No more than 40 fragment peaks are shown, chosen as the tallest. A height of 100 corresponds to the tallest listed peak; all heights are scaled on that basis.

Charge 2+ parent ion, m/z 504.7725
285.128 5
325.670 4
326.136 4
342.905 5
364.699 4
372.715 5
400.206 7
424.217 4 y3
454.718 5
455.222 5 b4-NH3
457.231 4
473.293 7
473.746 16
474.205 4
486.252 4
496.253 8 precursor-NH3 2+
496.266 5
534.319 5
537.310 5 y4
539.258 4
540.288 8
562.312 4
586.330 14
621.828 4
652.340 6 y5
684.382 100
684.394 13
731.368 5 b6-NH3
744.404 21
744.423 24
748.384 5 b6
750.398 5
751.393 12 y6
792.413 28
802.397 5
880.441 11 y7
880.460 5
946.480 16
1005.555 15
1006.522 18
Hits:
* KEVN[Deamidated]LYNK - 90%
Calculated mass: 1007.5288 Da | Matched intensity: 14% | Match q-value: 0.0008

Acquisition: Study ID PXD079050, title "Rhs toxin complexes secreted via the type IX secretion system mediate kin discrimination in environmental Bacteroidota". The sample under study is from Chryseobacterium nematophagum. Experimental condition: material: culture supernatant (secreted proteins); genotype: wild type; time: overnight culture; extract: TCA precipitation. Proteins were digested with trypsin. Spectrometer: timsTOF HT.